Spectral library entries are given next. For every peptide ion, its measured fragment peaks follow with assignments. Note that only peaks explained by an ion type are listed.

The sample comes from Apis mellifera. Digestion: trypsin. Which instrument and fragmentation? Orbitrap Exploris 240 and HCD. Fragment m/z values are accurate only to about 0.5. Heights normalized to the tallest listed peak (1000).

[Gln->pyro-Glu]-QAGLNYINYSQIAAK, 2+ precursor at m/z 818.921
{894.56, 323} [y8]
{630.29, 595} [b6]
{617.52, 322} [y6]
{467.30, 510} [b5]
{402.33, 291} [y4]
{353.23, 493} [b4]
{289.36, 569} [y3]
{218.17, 506} [y2]
{183.19, 500} [b2]
{147.22, 640} [y1]
{136.15, 1000} [immonium Y]
Certainty: 0.99

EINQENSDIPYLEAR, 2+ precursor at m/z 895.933
{1307.73, 99} [y11 isotope]
{1306.78, 169} [y11]
{1178.67, 141} [y10 isotope]
{1177.68, 353} [y10]
{1064.52, 79} [y9 isotope]
{1063.67, 230} [y9]
{976.56, 126} [y8]
{862.60, 134} [y7 isotope]
{861.55, 417} [y7]
{749.46, 306} [y6 isotope]
{748.47, 1000} [y6]
{651.42, 89} [y5]
{488.28, 137} [y4]
{467.21, 95} [b4-H2O]
{375.20, 213} [y3]
{357.26, 140} [b3]
{339.21, 209} [b3-H2O]
{246.20, 424} [y2]
{243.16, 399} [b2]
{229.19, 131} [y2-NH3]
{225.18, 158} [b2-H2O]
{215.23, 318} [a2]
{175.20, 209} [y1]
{136.19, 98} [immonium Y]
Certainty: 0.99

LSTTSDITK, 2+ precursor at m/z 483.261
{853.50, 282} [y8 isotope]
{852.52, 522} [y8]
{766.49, 215} [y7 isotope]
{765.54, 672} [y7]
{664.34, 410} [y6]
{563.31, 438} [y5]
{490.32, 245} [b5]
{476.37, 198} [y4]
{361.32, 358} [y3]
{284.16, 175} [b3-H2O]
{248.29, 653} [y2]
{230.26, 196} [y2-H2O]
{201.19, 591} [b2]
{183.24, 190} [b2-H2O]
{173.19, 1000} [a2]
{147.16, 741} [y1]
{129.18, 805} [y1-H2O]
Certainty: 0.99

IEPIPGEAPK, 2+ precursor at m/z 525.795
{809.45, 92} [y8 isotope]
{808.52, 170} [y8]
{599.36, 257} [y6 isotope]
{598.38, 1000} [y6]
{501.32, 47} [y5]
{315.25, 89} [y3]
{299.71, 64} [y6++]
{244.23, 253} [y2]
{243.16, 191} [b2]
{227.27, 59} [y2-NH3]
{215.23, 429} [a2]
{147.17, 102} [y1]
{129.11, 132} [y1-H2O]
Certainty: 0.99

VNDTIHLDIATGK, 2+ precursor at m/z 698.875
{908.55, 179} [b8]
{854.49, 236} [y8]
{717.52, 245} [y7]
{680.38, 157} [b6]
{604.38, 252} [y6]
{489.34, 255} [y5]
{430.23, 225} [b4]
{412.25, 269} [b4-H2O]
{376.20, 321} [y4]
{329.25, 394} [b3]
{305.24, 638} [y3]
{214.19, 473} [b2]
{204.20, 1000} [y2]
{197.12, 242} [b2-NH3]
{186.18, 331} [a2]
{147.17, 549} [y1]
{129.21, 634} [y1-H2O]
Certainty: 0.99